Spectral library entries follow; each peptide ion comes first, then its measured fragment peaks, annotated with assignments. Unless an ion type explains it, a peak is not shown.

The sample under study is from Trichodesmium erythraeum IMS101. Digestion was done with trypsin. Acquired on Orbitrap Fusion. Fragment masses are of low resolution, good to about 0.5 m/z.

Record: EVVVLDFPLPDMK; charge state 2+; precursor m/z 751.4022
<pre>
#1 129.1 [9] <y1-H2O>
#2 201.0 [57] <a2>
#3 211.0 [17] <b2-H2O>
#4 229.1 [62] <b2>
#5 278.1 [32] <y2>
#6 310.1 [21] <b3-H2O>
#7 328.0 [62] <b3>
#8 409.1 [9] <b4-H2O>
#9 427.1 [14] <b4>
#10 472.1 [9] <y4-H2O>
#11 490.1 [100] <y4>
#12 491.1 [20] <y4 iso1>
#13 603.2 [12] <y5>
#14 700.2 [50] <y6>
#15 701.3 [12] <y6 iso1>
#16 847.3 [36] <y7>
#17 848.3 [18] <y7 iso1>
#18 962.4 [21] <y8>
#19 1075.4 [20] <y9>
#20 1174.4 [14] <y10>
</pre>
Posterior probability: 0.99

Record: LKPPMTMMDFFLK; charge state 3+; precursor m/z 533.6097
<pre>
#1 147.0 [34] <y1>
#2 242.1 [28] <b2>
#3 260.1 [40] <y2>
#4 322.1 [14] <b3-NH3>
#5 407.2 [32] <y3>
#6 554.2 [58] <y4>
#7 555.2 [25] <y4 iso1>
#8 650.2 [16] <b6-H2O>
#9 651.2 [18] <y5-H2O or b6-NH3>
#10 669.2 [57] <y5>
#11 679.7 [16] <y11^2>
#12 800.3 [100] <y6>
#13 801.3 [33] <y6 iso1>
#14 931.3 [33] <y7>
#15 1032.4 [28] <y8>
#16 1033.3 [20] <y8 iso1>
</pre>
Posterior probability: 0.99

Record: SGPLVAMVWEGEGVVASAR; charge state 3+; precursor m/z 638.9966
<pre>
#1 159.0 [33] <W immonium>
#2 175.1 [13] <y1>
#3 229.1 [6] <y2-NH3>
#4 242.1 [14] <b3>
#5 316.1 [14] <y3-NH3>
#6 327.1 [16] <a4>
#7 333.1 [19] <y3>
#8 337.1 [8] <b4-H2O>
#9 355.1 [18] <b4>
#10 387.2 [6] <y4-NH3>
#11 404.1 [56] <y4>
#12 405.2 [9] <y4 iso1>
#13 426.2 [18] <a5>
#14 436.2 [13] <b5-H2O>
#15 454.2 [18] <b5>
#16 485.2 [6] <y5-H2O>
#17 486.2 [8] <y5-NH3>
#18 497.2 [7] <a6>
#19 503.2 [100] <y5>
#20 504.2 [16] <y5 iso1>
#21 507.2 [12] <b6-H2O>
#22 525.2 [16] <b6>
#23 602.3 [20] <y6>
#24 603.3 [8] <y6 iso1>
#25 656.3 [15] <b7>
#26 659.3 [69] <y7>
#27 660.3 [19] <y7 iso1>
#28 755.3 [21] <b8>
#29 788.3 [18] <y8>
#30 789.3 [7] <y8 iso1>
#31 827.3 [7] <y9-H2O>
#32 845.4 [90] <y9>
#33 846.3 [36] <y9 iso1>
#34 956.4 [8] <y10-H2O>
#35 974.4 [26] <y10>
#36 975.4 [11] <y10 iso1>
#37 1160.4 [17] <y11>
#38 1161.4 [10] <y11 iso1>
</pre>
Posterior probability: 0.99

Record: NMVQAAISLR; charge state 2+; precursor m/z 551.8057
<pre>
#1 158.1 [3] <y1-NH3>
#2 175.1 [11] <y1>
#3 218.1 [35] <a2>
#4 229.0 [6] <b2-NH3>
#5 246.1 [25] <b2>
#6 288.2 [3] <y2>
#7 327.1 [3] <b3-H2O>
#8 328.1 [6] <b3-NH3>
#9 345.1 [23] <b3>
#10 358.1 [5] <y3-NH3>
#11 375.2 [9] <y3>
#12 376.2 [2] <y3 iso1>
#13 471.2 [3] <y4-NH3>
#14 488.3 [9] <y4>
#15 542.3 [2] <y5-NH3>
#16 559.3 [27] <y5>
#17 560.3 [6] <y5 iso1>
#18 630.3 [52] <y6>
#19 631.3 [16] <y6 iso1>
#20 740.3 [8] <y7-H2O>
#21 741.3 [18] <y7-NH3>
#22 742.3 [5] <y7-NH3 iso1>
#23 758.4 [100] <y7>
#24 759.4 [35] <y7 iso1>
#25 798.4 [2] <b8-NH3>
#26 840.4 [3] <y8-NH3>
#27 857.4 [65] <y8>
#28 858.4 [25] <y8 iso1>
</pre>
Posterior probability: 0.99

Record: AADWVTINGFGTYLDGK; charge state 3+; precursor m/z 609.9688
<pre>
#1 136.1 [22] <Y immonium>
#2 143.0 [25] <b2>
#3 159.0 [47] <W immonium>
#4 187.1 [43] <y2-NH3>
#5 204.0 [51] <y2>
#6 258.0 [52] <b3>
#7 301.0 [10] <y3-H2O>
#8 302.0 [36] <y3-NH3>
#9 319.1 [53] <y3>
#10 414.2 [16] <y4-H2O>
#11 416.1 [39] <a4>
#12 432.1 [54] <y4>
#13 433.2 [14] <y4 iso1>
#14 444.0 [16] <b4>
#15 515.2 [14] <a5>
#16 543.2 [17] <b5>
#17 577.2 [11] <y5-H2O>
#18 595.2 [36] <y5>
#19 596.2 [15] <y5 iso1>
#20 616.2 [11] <a6>
#21 626.2 [21] <b6-H2O>
#22 644.2 [13] <b6>
#23 696.3 [20] <y6>
#24 735.3 [20] <y7-H2O>
#25 753.2 [100] <y7>
#26 957.3 [23] <y9>
#27 1071.4 [23] <y10>
#28 1072.4 [18] <y10 iso1>
</pre>
Posterior probability: 0.99